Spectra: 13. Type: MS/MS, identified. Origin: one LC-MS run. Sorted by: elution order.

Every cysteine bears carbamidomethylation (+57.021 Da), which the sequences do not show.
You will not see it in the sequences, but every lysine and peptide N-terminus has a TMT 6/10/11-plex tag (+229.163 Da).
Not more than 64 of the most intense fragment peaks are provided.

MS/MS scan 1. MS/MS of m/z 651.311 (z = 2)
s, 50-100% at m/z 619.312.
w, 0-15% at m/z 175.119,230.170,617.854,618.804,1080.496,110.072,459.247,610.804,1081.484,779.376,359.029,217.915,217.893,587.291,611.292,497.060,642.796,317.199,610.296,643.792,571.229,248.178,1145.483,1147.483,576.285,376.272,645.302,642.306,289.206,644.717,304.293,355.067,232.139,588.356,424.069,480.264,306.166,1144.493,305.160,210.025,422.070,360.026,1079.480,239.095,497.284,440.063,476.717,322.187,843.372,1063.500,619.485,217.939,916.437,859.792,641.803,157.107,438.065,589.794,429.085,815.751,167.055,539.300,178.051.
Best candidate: SYSM[Oxidation]EHFR - 0.98
Modifications: oxidation on M4 | Theoretical neutral mass: 1300.6073 Da | Explained intensity: 56% | Species: Rattus norvegicus | Precursor neutral mass: 1300.607 Da
Peaks accounted for: 175.119 (y1), 322.187 (y2), 459.247 (y3), 317.199 (b1), 480.264 (b2), 843.372 (b5), 157.107 (y1-H2O), 305.160 (y2-NH3), 779.376 (b5-CH4SO), 916.437 (b6-CH4SO), 1063.500 (b7-CH4SO), 289.206 (a1), 539.300 (a3), 619.312 (prec-CH4SO++), 642.306 (prec-H2O++), 642.796 (prec-NH3++), 110.072 (Imm-H), 230.170 (intact tag)

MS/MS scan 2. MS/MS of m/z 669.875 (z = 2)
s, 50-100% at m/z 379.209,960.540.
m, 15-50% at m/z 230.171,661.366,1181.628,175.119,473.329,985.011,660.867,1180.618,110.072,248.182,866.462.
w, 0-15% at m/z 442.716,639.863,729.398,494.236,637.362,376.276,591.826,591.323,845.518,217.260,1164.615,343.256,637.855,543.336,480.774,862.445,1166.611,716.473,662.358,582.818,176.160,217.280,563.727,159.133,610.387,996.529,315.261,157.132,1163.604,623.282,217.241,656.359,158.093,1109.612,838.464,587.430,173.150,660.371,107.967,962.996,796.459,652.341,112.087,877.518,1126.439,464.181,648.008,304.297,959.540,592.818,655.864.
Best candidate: KEEDGFR - 0.95
Modifications: only the fixed ones | Theoretical neutral mass: 1337.7345 Da | Explained intensity: 45% | Precursor neutral mass: 1337.735 Da
Peaks accounted for: 175.119 (y1), 379.209 (y3), 494.236 (y4), 623.282 (y5), 587.430 (b1), 716.473 (b2), 845.518 (b3), 960.540 (b4), 480.774 (b4++), 582.818 (b6++), 158.093 (y1-NH3), 660.867 (prec-H2O++), 661.366 (prec-NH3++), 112.087 (Imm-R-NH3), 230.171 (intact tag)
Probably co-isolated: IAEGEHPK/2 at m/z 669.89, with 376.276 (y1), 473.329 (y2), 543.336 (b3), 610.387 (y3), 729.398 (b5), 866.462 (b6), 996.529 (y7)

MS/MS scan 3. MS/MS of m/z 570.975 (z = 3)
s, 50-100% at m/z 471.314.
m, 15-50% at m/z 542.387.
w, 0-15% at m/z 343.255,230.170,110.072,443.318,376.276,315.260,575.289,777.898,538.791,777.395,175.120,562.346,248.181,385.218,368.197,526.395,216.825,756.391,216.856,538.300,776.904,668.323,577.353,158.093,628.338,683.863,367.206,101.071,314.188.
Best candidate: DAYRPTTDADK - 0.90
Modifications: only the fixed ones | Theoretical neutral mass: 1709.8990 Da | Explained intensity: 8% | Species: Rattus norvegicus | Precursor neutral mass: 1709.903 Da
Peaks accounted for: 376.276 (y1), 562.346 (y3), 683.863 (y10++), 575.289 (b8++), 668.323 (b10++), 230.170 (intact tag)

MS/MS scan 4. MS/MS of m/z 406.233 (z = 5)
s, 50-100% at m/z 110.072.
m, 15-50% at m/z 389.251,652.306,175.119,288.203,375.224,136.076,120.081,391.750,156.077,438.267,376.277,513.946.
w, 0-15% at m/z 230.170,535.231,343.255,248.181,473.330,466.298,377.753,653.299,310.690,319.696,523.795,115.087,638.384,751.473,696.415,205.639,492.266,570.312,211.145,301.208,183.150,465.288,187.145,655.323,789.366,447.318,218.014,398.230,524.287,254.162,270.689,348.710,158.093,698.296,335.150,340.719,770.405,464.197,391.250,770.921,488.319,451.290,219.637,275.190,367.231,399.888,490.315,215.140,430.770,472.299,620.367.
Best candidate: AHVTLHPRPEGDVTLR - 0.99
Modifications: only the fixed ones | Theoretical neutral mass: 2026.1275 Da | Explained intensity: 49% | Precursor neutral mass: 2026.129 Da
Peaks accounted for: 175.119 (y1), 288.203 (y2), 389.251 (y3), 488.319 (y4), 570.312 (y10++), 301.208 (b1), 438.267 (b2), 219.637 (b2++), 638.384 (b4), 319.696 (b4++), 751.473 (b5), 513.946 (b12+++), 158.093 (y1-NH3), 620.367 (b4-H2O), 310.690 (b4-H2O++), 367.231 (b5-H2O++), 187.145 (internal-TL-CO), 215.140 (internal-TL), 254.162 (internal-PR), 652.306 (internal-PRPEGD), 110.072 (Imm-H), 230.170 (intact tag)

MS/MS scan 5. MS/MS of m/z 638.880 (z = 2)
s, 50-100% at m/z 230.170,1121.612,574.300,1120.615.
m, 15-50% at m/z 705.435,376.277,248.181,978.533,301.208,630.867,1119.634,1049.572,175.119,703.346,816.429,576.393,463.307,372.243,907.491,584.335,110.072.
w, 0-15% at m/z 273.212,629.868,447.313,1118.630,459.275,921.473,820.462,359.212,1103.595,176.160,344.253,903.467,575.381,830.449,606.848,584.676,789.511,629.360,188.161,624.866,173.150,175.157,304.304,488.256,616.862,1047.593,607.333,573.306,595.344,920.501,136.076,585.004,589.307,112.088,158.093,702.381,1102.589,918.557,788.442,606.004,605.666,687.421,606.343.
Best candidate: EETLQAK - 0.90
Modifications: only the fixed ones | Theoretical neutral mass: 1275.7440 Da | Explained intensity: 20% | Precursor neutral mass: 1275.745 Da
Peaks accounted for: 376.277 (y1), 447.313 (y2), 575.381 (y3), 789.511 (y5), 918.557 (y6), 359.212 (b1), 488.256 (b2), 589.307 (b3), 702.381 (b4), 830.449 (b5), 629.868 (prec-H2O++), 230.170 (intact tag)
Probably co-isolated: AASDELSK/2 at m/z 639.87, with 372.243 (b2), 459.275 (b3), 463.307 (y2), 576.393 (y3), 703.346 (b5), 705.435 (y4), 816.429 (b6), 820.462 (y5), 903.467 (b7), 907.491 (y6), 978.533 (y7)

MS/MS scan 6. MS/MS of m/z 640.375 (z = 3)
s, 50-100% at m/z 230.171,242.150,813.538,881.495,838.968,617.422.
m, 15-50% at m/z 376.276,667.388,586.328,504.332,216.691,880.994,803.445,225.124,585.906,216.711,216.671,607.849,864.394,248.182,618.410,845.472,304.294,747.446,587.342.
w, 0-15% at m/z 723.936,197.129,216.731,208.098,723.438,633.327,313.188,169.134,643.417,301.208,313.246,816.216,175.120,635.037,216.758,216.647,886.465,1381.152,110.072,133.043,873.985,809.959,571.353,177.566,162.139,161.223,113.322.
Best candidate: AAVDNKDELEK - 0.90
Modifications: only the fixed ones | Theoretical neutral mass: 1918.0980 Da | Explained intensity: 21% | Species: Rattus norvegicus | Precursor neutral mass: 1918.103 Da
Peaks accounted for: 376.276 (y1), 618.410 (y3), 747.446 (y4), 667.388 (y7++), 809.959 (y10++), 301.208 (b1), 230.171 (intact tag)

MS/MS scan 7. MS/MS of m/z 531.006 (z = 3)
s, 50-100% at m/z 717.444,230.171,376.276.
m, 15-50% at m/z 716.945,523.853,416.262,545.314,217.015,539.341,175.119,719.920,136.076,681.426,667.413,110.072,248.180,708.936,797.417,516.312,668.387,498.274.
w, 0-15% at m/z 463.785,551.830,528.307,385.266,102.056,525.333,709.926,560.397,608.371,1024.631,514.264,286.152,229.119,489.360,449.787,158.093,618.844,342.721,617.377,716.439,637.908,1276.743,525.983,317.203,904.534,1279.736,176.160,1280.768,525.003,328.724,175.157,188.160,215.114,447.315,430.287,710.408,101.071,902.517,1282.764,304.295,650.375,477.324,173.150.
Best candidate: SLDKEAIK - 0.99
Modifications: only the fixed ones | Theoretical neutral mass: 1589.9961 Da | Explained intensity: 32% | Precursor neutral mass: 1589.996 Da
Peaks accounted for: 376.276 (y1), 489.360 (y2), 560.397 (y3), 523.853 (y5++), 637.908 (y7++), 317.203 (b1), 430.287 (b2), 545.314 (b3), 516.312 (b5++), 551.830 (b6++), 608.371 (b7++), 525.003 (prec-H2O+++), 525.333 (prec-NH3+++), 102.056 (Imm-E), 230.171 (intact tag)

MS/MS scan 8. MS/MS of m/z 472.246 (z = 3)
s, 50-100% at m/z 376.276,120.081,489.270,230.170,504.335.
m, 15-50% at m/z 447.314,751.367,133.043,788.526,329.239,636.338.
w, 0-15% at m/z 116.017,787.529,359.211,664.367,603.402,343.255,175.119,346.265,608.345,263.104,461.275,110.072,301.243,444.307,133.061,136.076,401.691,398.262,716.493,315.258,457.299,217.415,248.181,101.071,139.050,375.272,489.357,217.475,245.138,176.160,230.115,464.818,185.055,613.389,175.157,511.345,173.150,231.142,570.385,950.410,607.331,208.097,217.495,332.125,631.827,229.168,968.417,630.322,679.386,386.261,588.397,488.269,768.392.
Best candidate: VCFDCGAK - 0.99
Modifications: only the fixed ones | Theoretical neutral mass: 1413.7150 Da | Explained intensity: 67% | Precursor neutral mass: 1413.716 Da
Peaks accounted for: 376.276 (y1), 447.314 (y2), 504.335 (y3), 664.367 (y4), 329.239 (b1), 489.270 (b2), 636.338 (b3), 751.367 (b4), 968.417 (b6), 950.410 (b6-H2O), 301.243 (a1), 461.275 (a2), 608.345 (a3), 263.104 (internal-FD), 120.081 (Imm-F), 133.043 (Imm-C(cam)), 230.170 (intact tag)

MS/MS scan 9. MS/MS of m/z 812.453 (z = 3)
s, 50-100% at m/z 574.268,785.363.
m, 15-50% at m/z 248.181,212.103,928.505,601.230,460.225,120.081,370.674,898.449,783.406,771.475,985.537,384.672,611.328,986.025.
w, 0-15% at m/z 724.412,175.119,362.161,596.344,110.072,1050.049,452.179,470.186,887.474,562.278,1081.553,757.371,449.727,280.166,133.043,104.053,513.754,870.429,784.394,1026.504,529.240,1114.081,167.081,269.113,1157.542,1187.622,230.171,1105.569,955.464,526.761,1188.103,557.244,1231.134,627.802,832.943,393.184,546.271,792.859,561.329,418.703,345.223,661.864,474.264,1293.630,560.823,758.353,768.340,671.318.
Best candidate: AKDEAFAMQDVPLSSIVR - 0.90
Modifications: only the fixed ones | Theoretical neutral mass: 2434.3296 Da | Explained intensity: 14% | Species: Rattus norvegicus | Precursor neutral mass: 2434.337 Da
Peaks accounted for: 175.119 (y1), 771.475 (y7), 560.823 (b6++), 596.344 (b7++), 661.864 (b8++), 783.406 (b10++), 832.943 (b11++), 104.053 (Imm-M), 120.081 (Imm-F), 230.171 (intact tag), 561.329 (b6++ 13C)

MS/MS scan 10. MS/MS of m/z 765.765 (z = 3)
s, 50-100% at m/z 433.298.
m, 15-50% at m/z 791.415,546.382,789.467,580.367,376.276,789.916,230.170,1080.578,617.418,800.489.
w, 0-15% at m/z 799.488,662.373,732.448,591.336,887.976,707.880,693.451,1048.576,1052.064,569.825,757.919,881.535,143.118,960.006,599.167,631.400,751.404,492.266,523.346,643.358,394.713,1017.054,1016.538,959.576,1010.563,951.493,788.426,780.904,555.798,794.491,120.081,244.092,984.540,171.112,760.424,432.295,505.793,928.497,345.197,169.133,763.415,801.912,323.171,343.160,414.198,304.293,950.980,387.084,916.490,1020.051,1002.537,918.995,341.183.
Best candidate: VRPGELEQFESTIGFK - 0.99
Modifications: only the fixed ones | Theoretical neutral mass: 2294.2676 Da | Explained intensity: 22% | Species: Rattus norvegicus | Precursor neutral mass: 2294.273 Da
Peaks accounted for: 376.276 (y1), 523.346 (y2), 580.367 (y3), 693.451 (y4), 794.491 (y5), 1010.563 (y7), 881.535 (b6), 505.793 (b7++), 569.825 (b8++), 643.358 (b9++), 707.880 (b10++), 751.404 (b11++), 801.912 (b12++), 951.493 (b15-H2O++), 120.081 (Imm-F), 230.170 (intact tag)

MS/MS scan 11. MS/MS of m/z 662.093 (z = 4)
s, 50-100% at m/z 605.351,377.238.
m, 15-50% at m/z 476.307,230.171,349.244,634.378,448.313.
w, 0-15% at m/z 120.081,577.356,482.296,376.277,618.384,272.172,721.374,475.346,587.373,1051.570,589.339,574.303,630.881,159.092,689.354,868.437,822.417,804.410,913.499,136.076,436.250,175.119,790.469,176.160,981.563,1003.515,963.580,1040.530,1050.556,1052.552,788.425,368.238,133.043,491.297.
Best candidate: NTEFTFACSQAQQLEWVK - 0.90
Modifications: only the fixed ones | Theoretical neutral mass: 2644.3361 Da | Explained intensity: 17% | Species: Rattus norvegicus | Precursor neutral mass: 2644.343 Da
Peaks accounted for: 376.277 (y1), 475.346 (y2), 790.469 (y4), 574.303 (b3), 721.374 (b4), 822.417 (b5), 1040.530 (b7), 804.410 (b5-H2O), 120.081 (Imm-F), 133.043 (Imm-C(cam)), 159.092 (Imm-W), 230.171 (intact tag)

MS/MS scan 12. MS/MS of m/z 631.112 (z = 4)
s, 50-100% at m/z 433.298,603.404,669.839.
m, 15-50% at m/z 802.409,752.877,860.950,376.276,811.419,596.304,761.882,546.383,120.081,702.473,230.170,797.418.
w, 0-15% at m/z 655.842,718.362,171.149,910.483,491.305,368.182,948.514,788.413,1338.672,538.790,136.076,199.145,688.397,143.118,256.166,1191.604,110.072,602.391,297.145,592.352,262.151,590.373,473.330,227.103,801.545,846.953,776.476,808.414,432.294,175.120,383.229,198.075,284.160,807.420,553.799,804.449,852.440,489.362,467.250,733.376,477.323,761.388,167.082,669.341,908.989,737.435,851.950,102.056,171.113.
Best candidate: TFYGLHQDFPSVVVVGLGK - 0.99
Modifications: only the fixed ones | Theoretical neutral mass: 2520.4146 Da | Explained intensity: 81% | Species: Rattus norvegicus | Precursor neutral mass: 2520.419 Da
Peaks accounted for: 376.276 (y1), 433.298 (y2), 546.383 (y3), 603.404 (y4), 702.473 (y5), 801.545 (y6), 948.514 (b6), 538.790 (b7++), 1191.604 (b8), 596.304 (b8++), 1338.672 (b9), 669.839 (b9++), 718.362 (b10++), 761.882 (b11++), 811.419 (b12++), 860.950 (b13++), 910.483 (b14++), 752.877 (b11-H2O++), 802.409 (b12-H2O++), 851.950 (b13-H2O++), 852.440 (b13-NH3++), 143.118 (internal-GL-CO), 171.113 (internal-GL), 171.149 (internal-VV-CO), 199.145 (internal-VV), 256.166 (internal-VVG), 284.160 (internal-PSV), 383.229 (internal-PSVV), 110.072 (Imm-H), 120.081 (Imm-F), 136.076 (Imm-Y), 230.170 (intact tag)

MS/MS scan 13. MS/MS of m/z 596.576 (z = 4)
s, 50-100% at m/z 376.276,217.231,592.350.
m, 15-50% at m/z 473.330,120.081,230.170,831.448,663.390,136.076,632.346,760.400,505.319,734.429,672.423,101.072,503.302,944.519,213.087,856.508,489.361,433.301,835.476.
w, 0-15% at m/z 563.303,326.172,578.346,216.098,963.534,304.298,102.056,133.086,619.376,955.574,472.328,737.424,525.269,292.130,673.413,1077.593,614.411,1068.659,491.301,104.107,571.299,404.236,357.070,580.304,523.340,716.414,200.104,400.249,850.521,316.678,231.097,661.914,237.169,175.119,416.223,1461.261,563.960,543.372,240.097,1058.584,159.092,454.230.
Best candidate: SSVEQALNTFTEIAASEK - 0.99
Modifications: only the fixed ones | Theoretical neutral mass: 2382.2684 Da | Explained intensity: 51% | Species: Rattus norvegicus | Precursor neutral mass: 2382.275 Da
Peaks accounted for: 376.276 (y1), 505.319 (y2), 592.350 (y3), 663.390 (y4), 734.429 (y5), 1077.593 (y8), 404.236 (b2), 503.302 (b3), 632.346 (b4), 760.400 (b5), 831.448 (b6), 944.519 (b7), 1058.584 (b8), 716.414 (y5-H2O), 200.104 (internal-QA), 213.087 (internal-TE-H2O), 216.098 (internal-NT), 231.097 (internal-TE), 101.072 (Imm-Q), 102.056 (Imm-E), 120.081 (Imm-F), 230.170 (intact tag)

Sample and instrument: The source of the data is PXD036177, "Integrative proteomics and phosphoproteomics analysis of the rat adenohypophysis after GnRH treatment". Derived from Rattus norvegicus. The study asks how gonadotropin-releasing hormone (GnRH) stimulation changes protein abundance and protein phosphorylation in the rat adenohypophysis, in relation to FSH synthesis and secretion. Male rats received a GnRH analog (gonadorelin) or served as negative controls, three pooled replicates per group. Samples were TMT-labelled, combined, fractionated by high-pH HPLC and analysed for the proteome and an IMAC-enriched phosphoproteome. Sample conditions: material: adenohypophysis; multiplexed conditions: negative control and GnRH (gonadorelin) treated. Enzymatic digestion was performed using trypsin. The instrument was Q Exactive HF, and the fragmentation method was HCD.